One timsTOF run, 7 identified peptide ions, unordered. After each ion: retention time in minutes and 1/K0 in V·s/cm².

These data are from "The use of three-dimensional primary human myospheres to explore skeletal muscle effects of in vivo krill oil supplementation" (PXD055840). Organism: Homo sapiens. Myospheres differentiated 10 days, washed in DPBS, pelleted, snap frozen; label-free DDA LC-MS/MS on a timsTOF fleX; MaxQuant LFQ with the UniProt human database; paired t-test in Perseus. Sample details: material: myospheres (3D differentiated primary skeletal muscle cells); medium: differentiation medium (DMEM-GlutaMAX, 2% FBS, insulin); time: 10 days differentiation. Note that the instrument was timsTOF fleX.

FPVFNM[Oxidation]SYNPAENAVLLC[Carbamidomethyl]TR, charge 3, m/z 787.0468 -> 1/K0 0.992, RT 36.8 min
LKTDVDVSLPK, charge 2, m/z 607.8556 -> 1/K0 0.911, RT 20.4 min
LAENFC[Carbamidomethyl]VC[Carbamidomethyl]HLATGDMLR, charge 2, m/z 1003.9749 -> 1/K0 1.145, RT 30.3 min
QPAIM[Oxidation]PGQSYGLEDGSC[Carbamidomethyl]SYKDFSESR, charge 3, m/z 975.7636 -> 1/K0 1.008, RT 24.8 min
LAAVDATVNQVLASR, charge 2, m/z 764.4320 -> 1/K0 1.012, RT 32.0 min
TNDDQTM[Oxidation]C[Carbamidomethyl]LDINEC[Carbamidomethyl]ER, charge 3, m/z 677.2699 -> 1/K0 0.870, RT 18.0 min
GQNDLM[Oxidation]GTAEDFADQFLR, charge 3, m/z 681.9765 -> 1/K0 0.887, RT 39.7 min